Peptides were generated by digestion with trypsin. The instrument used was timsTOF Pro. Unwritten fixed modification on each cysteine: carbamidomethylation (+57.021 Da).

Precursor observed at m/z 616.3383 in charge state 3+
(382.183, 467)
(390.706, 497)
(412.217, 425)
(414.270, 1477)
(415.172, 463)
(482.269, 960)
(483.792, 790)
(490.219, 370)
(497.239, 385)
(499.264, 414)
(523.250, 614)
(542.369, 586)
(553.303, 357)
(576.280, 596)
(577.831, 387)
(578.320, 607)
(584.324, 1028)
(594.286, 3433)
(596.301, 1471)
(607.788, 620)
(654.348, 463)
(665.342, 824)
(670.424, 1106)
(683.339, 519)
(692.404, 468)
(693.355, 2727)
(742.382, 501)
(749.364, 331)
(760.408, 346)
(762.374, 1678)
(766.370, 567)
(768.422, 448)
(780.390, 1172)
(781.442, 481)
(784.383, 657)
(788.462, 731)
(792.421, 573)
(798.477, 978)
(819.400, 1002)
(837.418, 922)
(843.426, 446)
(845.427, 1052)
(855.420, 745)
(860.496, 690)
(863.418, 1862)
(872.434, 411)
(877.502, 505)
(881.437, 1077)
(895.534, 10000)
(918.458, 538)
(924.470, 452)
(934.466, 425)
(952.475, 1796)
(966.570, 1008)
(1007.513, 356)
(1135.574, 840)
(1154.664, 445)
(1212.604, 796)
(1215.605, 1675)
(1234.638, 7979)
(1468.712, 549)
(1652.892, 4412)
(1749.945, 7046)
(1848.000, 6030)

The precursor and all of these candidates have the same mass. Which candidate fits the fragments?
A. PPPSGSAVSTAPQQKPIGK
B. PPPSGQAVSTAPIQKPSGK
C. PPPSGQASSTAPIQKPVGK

A

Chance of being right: 99%
Matched peaks:
414.270,y4
482.269,int. PQQK
483.792,y9^2
523.250,b6
542.369,y5
576.280,b7-18
577.831,y11^2
594.286,b7
670.424,y6
692.404,int. PQQKPI
693.355,b8
762.374,b9-18
780.390,b9
798.477,y7
863.418,b10-18
881.437,b10
895.534,y8
934.466,b11-18
952.475,b11
966.570,y9
1652.892,y17
1749.945,y18